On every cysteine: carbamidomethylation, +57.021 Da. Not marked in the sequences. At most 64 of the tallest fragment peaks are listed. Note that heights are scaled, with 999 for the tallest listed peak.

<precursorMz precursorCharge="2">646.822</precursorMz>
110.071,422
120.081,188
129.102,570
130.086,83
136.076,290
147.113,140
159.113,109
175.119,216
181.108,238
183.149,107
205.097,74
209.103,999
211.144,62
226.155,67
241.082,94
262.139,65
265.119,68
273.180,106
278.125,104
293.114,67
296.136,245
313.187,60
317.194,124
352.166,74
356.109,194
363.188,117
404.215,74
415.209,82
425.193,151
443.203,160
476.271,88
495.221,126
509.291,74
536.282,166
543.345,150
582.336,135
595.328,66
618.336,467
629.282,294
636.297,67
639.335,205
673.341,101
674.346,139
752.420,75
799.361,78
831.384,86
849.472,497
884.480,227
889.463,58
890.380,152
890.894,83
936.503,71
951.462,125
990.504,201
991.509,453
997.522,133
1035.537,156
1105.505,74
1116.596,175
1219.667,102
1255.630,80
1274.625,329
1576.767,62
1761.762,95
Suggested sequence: QEDAPIYLTDK (very high)
Modifications: none | Molecular formula: C57H89N13O21 | Theoretical neutral mass: 1291.6296 Da | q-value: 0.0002 | Termini: one end was not made by the enzyme
Peak assignments:
110.071,422 [?]
120.081,188 [?]
129.102,570 [y1-H2O]
130.086,83 [y1-NH3]
136.076,290 [Imm-Y]
147.113,140 [y1]
159.113,109 [?]
175.119,216 [?]
181.108,238 [?]
183.149,107 [?]
205.097,74 [?]
209.103,999 [?]
211.144,62 [?]
226.155,67 [?]
241.082,94 [b2-NH3]
262.139,65 [y2]
265.119,68 [?]
273.180,106 [?]
278.125,104 [?]
293.114,67 [?]
296.136,245 [?]
313.187,60 [?]
317.194,124 [?]
352.166,74 [?]
356.109,194 [b3-NH3]
363.188,117 [y3]
404.215,74 [?]
415.209,82 [?]
425.193,151 [?]
443.203,160 [?]
476.271,88 [y4]
495.221,126 [?]
509.291,74 [?]
536.282,166 [?]
543.345,150 [?]
582.336,135 [?]
595.328,66 [?]
618.336,467 [?]
629.282,294 [?]
636.297,67 [b6-H2O]
639.335,205 [y5]
673.341,101 [?]
674.346,139 [?]
752.420,75 [y6]
799.361,78 [b7-H2O]
831.384,86 [?]
849.472,497 [y7]
884.480,227 [?]
889.463,58 [?]
890.380,152 [?]
890.894,83 [?]
936.503,71 [?]
951.462,125 [?]
990.504,201 [?]
991.509,453 [?]
997.522,133 [?]
1035.537,156 [y9]
1105.505,74 [?]
1116.596,175 [?]
1219.667,102 [?]
1255.630,80 [?]
1274.625,329 [?]
1576.767,62 [?]
1761.762,95 [?]

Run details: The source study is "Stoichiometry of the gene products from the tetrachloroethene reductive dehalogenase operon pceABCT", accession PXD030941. Cleavage enzyme: trypsin. Measured on Orbitrap Exploris 480.